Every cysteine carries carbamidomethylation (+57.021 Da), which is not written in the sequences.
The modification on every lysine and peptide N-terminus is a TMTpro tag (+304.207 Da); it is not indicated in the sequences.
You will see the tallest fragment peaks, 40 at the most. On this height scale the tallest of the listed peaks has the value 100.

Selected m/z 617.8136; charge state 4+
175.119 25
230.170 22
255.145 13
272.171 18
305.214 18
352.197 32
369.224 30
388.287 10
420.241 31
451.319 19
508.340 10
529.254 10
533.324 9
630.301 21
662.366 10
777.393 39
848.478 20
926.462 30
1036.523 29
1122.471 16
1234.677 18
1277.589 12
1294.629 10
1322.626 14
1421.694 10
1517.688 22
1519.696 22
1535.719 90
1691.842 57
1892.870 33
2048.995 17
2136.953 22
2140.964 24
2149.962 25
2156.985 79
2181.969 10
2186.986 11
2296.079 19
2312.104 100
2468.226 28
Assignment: DLEDNRDDKETCPPR
Confidence: 99%
Lower-ranked matches: nothing close
Calculated monoisotopic mass: 2467.2258 Da
Precursor mass error: -0.2 ppm
Explained intensity: 37%
Cleavages seen: 11 of 14
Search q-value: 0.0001
Neutral mass: 2467.225 Da
What each peak is:
y1	175.12
y2	272.17
y3	369.22
y4	529.25
y5	630.30
y9	1421.69
y11	1691.84
y14	2049.00
b1	420.24
b2	533.32
b3	662.37
b4	777.39
b8	1277.59
y2-NH3	255.15
y3-NH3	352.20
prec	2468.23
whole tag	305.21

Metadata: Origin (species): Mus musculus. Sample conditions: material: chondrocytes; extract: total protein (unenriched); fraction: 11. The protease here was trypsin. Instrument | Orbitrap Fusion Lumos.